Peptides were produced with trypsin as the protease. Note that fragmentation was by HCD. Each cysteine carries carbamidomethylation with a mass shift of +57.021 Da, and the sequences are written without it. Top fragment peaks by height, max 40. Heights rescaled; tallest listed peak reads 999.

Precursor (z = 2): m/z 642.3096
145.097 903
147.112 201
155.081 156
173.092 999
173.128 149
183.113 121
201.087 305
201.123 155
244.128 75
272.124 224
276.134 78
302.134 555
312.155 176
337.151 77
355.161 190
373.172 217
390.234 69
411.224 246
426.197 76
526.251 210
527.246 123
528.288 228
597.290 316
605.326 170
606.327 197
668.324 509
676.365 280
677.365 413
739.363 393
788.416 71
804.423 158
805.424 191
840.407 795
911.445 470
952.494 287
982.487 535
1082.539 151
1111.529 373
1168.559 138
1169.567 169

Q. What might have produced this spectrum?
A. TAEAATAAADYTK [0.99]

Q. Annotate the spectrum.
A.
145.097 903 a2
147.112 201 y1
155.081 156 b2-H2O
173.092 999 b2
173.128 149 none
183.113 121 none
201.087 305 int. AE
201.123 155 none
244.128 75 int. AAT
272.124 224 int. AEA
276.134 78 none
302.134 555 b3
312.155 176 none
337.151 77 none
355.161 190 b4-H2O
373.172 217 b4
390.234 69 none
411.224 246 y3
426.197 76 b5-H2O
526.251 210 y4
527.246 123 b6-H2O
528.288 228 none
597.290 316 y5
605.326 170 none
606.327 197 none
668.324 509 y6
676.365 280 none
677.365 413 none
739.363 393 y7
788.416 71 none
804.423 158 none
805.424 191 none
840.407 795 y8
911.445 470 y9
952.494 287 none
982.487 535 y10
1082.539 151 none
1111.529 373 y11
1168.559 138 none
1169.567 169 none
Likely interfering peptide: ISEFQASQTAAK, charge 2, m/z 640.83; its peaks: b2 201.12, y4 390.23, y6 605.33, y7 676.37, y8 804.42